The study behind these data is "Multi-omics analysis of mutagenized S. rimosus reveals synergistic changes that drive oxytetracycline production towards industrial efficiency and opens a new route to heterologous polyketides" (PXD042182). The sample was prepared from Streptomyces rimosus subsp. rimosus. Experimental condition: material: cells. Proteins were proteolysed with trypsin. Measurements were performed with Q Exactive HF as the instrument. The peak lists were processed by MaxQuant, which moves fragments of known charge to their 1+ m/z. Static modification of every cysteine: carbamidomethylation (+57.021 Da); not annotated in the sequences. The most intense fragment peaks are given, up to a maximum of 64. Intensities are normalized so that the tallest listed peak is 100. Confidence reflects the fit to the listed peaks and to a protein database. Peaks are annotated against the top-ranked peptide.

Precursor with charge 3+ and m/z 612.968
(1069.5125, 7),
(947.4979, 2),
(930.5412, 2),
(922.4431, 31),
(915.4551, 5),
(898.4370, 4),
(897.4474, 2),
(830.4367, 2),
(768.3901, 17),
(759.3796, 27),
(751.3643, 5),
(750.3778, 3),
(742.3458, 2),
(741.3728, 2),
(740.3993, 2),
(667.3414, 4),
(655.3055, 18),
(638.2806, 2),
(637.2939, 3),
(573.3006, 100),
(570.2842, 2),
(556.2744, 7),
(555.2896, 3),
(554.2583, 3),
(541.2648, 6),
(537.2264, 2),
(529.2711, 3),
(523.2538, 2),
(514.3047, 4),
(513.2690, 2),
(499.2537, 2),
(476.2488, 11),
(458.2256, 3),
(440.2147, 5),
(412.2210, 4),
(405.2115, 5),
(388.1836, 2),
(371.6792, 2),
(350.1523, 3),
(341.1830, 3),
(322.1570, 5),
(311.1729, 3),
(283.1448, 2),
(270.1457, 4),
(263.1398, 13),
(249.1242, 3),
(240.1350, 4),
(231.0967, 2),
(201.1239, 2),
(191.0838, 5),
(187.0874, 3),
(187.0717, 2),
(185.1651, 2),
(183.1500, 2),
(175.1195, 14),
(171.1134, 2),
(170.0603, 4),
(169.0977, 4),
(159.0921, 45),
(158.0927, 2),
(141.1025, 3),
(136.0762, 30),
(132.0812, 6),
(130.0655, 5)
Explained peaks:
m/z 573.3006: y5
m/z 159.0921: Imm-W
m/z 922.4431: y7
m/z 136.0762: Imm-Y
m/z 759.3796: y6
m/z 655.3055: b7
m/z 768.3901: b8
m/z 175.1195: y1
m/z 476.2488: y4
m/z 556.2744: y5-NH3
m/z 1069.5125: y8
m/z 541.2648: b6
m/z 405.2115: y3
m/z 440.2147: internal-PAAAE
m/z 322.1570: internal-YW-CO
m/z 751.3643: b8-NH3
m/z 915.4551: b9
m/z 270.1457: b3
m/z 169.0977: internal-PA
m/z 412.2210: b5
m/z 898.4370: b9-NH3
m/z 240.1350: internal-PAA
m/z 555.2896: y5-H2O
m/z 311.1729: internal-PAAA
m/z 750.3778: b8-H2O
m/z 141.1025: internal-PA-CO
m/z 341.1830: b4
m/z 350.1523: internal-YW
m/z 637.2939: b7-H2O
m/z 554.2583: internal-PAAAEN
m/z 638.2806: b7-NH3
m/z 171.1134: a2
m/z 740.3993: a8
m/z 371.6792: y6-NH3++
m/z 897.4474: b9-H2O
m/z 523.2538: b6-H2O
m/z 741.3728: y6-H2O
m/z 513.2690: a6
m/z 158.0927: y1-NH3
m/z 231.0967: internal-TE
m/z 388.1836: y3-NH3
Assignment: TPAAAENLFYWPATER
P(correct): 0.99
Other contenders: n/a
Molecular formula: C85H121N21O25
Monoisotopic mass: 1835.8842 Da
Matched intensity: 84%
Species: Streptomyces rimosus
Measured neutral mass: 1835.882 Da
Stretches of unproven order: T1-A3, T14-E15